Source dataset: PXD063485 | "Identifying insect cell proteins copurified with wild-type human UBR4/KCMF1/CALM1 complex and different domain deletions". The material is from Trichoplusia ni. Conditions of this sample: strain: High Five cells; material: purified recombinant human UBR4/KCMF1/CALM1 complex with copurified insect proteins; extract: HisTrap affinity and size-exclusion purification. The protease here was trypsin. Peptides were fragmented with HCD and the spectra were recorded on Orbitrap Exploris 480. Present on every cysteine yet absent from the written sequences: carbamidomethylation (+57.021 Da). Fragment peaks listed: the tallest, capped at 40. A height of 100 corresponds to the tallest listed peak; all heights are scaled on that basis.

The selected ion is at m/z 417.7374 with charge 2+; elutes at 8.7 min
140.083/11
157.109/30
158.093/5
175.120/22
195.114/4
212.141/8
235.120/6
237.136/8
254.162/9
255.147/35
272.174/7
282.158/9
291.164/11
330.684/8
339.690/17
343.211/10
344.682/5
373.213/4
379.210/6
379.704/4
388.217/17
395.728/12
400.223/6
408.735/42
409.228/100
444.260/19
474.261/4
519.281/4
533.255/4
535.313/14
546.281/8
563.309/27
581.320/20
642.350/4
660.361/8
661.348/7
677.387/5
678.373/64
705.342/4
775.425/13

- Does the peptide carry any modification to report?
  No, there is none to report.

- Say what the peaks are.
  157.109	y1-H2O
158.093	y1-NH3
175.120	y1
235.120	int. PH
237.136	b2-NH3
254.162	b2
255.147	y2-NH3
272.174	y2
282.158	b5²⁺
291.164	y5²⁺
330.684	b6²⁺
339.690	y6²⁺
343.211	y3
373.213	b3-H2O
408.735	prec-H2O²⁺
409.228	prec-NH3²⁺
444.260	y4
474.261	b4-H2O
535.313	a5
546.281	b5-NH3
563.309	b5
581.320	y5
642.350	b6-H2O
660.361	b6
661.348	y6-NH3
678.373	y6

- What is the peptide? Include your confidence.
  RPHTAPR
Match confidence: high

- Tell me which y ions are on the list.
  y1, y2, y3, y4, y5 and y6.

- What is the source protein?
  Uncharacterized abhydrolase domain-containing protein DDB_G0269086-like (LOC113499605, A0A7E5W617), residues 321 to 327.